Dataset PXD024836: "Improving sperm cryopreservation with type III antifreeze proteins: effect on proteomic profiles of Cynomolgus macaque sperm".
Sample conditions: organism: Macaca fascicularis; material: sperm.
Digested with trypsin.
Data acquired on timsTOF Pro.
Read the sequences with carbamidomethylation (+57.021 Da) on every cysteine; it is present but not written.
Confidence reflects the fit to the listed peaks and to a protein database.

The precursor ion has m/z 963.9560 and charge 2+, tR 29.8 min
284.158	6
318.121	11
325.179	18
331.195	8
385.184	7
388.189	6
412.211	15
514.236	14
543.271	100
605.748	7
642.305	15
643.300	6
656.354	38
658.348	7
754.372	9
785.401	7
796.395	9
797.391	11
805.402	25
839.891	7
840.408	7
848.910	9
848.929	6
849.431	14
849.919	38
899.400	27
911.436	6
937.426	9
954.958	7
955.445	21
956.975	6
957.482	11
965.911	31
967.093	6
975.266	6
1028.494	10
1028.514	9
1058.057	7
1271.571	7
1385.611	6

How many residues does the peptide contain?
18 residues.

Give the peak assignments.
y3 +SPK 331.195
y5 +PD 543.271
y6 +I 656.354
y7 +Q[Deamidated] 785.401
y9 +TA 957.482
y10 +A 1028.514
y12++ +QE 643.300
y15++ +PVQ 805.402
y16++ +S 848.929
b3 +TES 318.121
b6 +PVQ 642.305
b8 +QE 899.400
b12 1271.571
y15-H2O++ 796.395
y16-NH3++ 840.408
precursor-H2O++ 954.958
precursor-NH3++ 955.445
internal SPV 284.158

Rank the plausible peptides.
TESPVQQEATAQ[Deamidated]IPDSPK
Probability: 99%
Other candidates: none close